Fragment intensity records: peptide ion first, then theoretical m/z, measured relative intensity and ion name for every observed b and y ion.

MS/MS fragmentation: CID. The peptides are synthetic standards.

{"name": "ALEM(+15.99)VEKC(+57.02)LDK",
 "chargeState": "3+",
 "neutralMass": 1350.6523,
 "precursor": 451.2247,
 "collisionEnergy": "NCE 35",
 "data": {"147.113": [1, "y1"], "185.128": [12, "b2"], "262.140": [1, "y2"], "268.131": [1, "y4++"], "314.171": [1, "b3"], "332.178": [2, "y5++"], "375.224": [1, "y3"], "396.700": [1, "y6++"], "409.210": [1, "b7++"], "446.234": [1, "y7++"], "461.206": [1, "b4"], "519.752": [7, "y8++"], "535.254": [2, "y4"], "545.767": [1, "b9++"], "560.275": [1, "b5"], "584.273": [100, "y9++"], "603.281": [1, "b10++"], "640.815": [14, "y10++"], "663.349": [1, "y5"], "689.317": [1, "b6"], "792.392": [1, "y6"], "817.412": [1, "b7"], "891.460": [1, "y7"], "977.443": [1, "b8"], "1090.527": [1, "b9"]}}

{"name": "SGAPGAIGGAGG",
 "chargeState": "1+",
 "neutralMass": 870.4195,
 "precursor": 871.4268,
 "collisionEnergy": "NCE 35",
 "data": {"261.119": [1, "y4"], "313.151": [1, "b4"], "318.141": [1, "y5"], "370.172": [1, "b5"], "431.225": [5, "y6"], "441.209": [3, "b6"], "502.262": [1, "y7"], "554.293": [22, "b7"], "559.283": [1, "y8"], "611.315": [4, "b8"], "656.336": [100, "y9"], "668.336": [5, "b9"], "727.373": [8, "y10"], "739.373": [41, "b10"], "784.395": [1, "y11"], "796.395": [12, "b11"]}}

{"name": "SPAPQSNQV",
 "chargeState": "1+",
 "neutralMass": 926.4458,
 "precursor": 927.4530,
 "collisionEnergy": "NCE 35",
 "data": {"353.182": [1, "b4"], "360.188": [1, "y3"], "447.220": [2, "y4"], "481.241": [5, "b5"], "568.273": [3, "b6"], "575.278": [1, "y5"], "672.331": [100, "y6"], "682.315": [5, "b7"], "743.368": [25, "y7"], "810.374": [13, "b8"], "840.421": [2, "y8"]}}

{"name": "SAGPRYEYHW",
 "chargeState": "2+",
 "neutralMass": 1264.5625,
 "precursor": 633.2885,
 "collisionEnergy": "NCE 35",
 "data": {"205.097": [4, "y1"], "216.098": [1, "b3"], "235.130": [1, "b5++"], "313.151": [1, "b4"], "316.661": [1, "b6++"], "342.156": [13, "y2"], "381.182": [1, "b7++"], "399.166": [1, "y5++"], "462.714": [1, "b8++"], "469.252": [3, "b5"], "477.217": [1, "y6++"], "505.219": [18, "y3"], "525.743": [3, "y7++"], "531.244": [100, "b9++"], "554.254": [12, "y8++"], "589.773": [2, "y9++"], "761.358": [50, "b7"], "797.325": [1, "y5"], "924.421": [66, "b8"], "953.426": [1, "y6"], "1050.479": [1, "y7"], "1061.480": [21, "b9"], "1107.501": [1, "y8"], "1178.538": [1, "y9"]}}

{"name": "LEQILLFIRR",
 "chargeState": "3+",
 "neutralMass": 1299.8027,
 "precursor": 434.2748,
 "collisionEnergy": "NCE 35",
 "data": {"166.114": [1, "y2++"], "175.119": [2, "y1"], "243.134": [20, "b2"], "296.190": [2, "y4++"], "331.220": [1, "y2"], "352.732": [4, "y5++"], "371.193": [4, "b3"], "409.274": [10, "y6++"], "444.304": [1, "y3"], "465.816": [16, "y7++"], "484.277": [1, "b4"], "529.845": [100, "y8++"], "563.853": [1, "b9++"], "591.373": [1, "y4"], "594.367": [38, "y9++"], "597.361": [1, "b5"], "704.457": [1, "y5"], "710.445": [1, "b6"], "857.513": [1, "b7"], "1058.683": [1, "y8"]}}